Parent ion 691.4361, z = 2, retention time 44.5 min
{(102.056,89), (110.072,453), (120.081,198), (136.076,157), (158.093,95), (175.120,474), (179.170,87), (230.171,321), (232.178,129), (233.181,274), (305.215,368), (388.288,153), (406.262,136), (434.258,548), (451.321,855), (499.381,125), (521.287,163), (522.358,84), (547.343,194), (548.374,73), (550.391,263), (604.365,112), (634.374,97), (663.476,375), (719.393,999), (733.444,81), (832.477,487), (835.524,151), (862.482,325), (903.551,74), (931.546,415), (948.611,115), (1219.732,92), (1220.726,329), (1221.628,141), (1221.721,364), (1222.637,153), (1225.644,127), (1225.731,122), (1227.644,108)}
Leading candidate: [+304.2071]-ELGDLVK[+304.2071]
Estimated confidence: 99%
Modified residues: a TMTpro tag on the N-terminus and a TMTpro tag on K7 | Formula: C50[13C]14H110N10[15N]4O18 | Calculated monoisotopic mass: 1380.8474 Da | Precursor error: +7.4 ppm | Order taken from the database: none
Annotated peaks: 719.39 [b4]; 451.32 [y1]; 434.26 [b1]; 832.48 [b5]; 931.55 [b6]; 663.48 [y3]; 305.22 [whole tag]; 550.39 [y2]; 547.34 [b2]; 835.52 [y5]; 406.26 [a1]; 948.61 [y6]; 604.37 [b3]; 102.06 [imm. E]; 903.55 [a6]
Likely co-fragmented peptide: [+304.2071]-TDLVEQAFR, charge 2, m/z 691.89; its peaks: 175.12 [y1]; 521.29 [y4]; 634.37 [b3]; 733.44 [b4]; 862.48 [b5]

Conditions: organism=Mus musculus. Digest: trypsin. Instrument used: Orbitrap Exploris 480. Fragmentation used: HCD.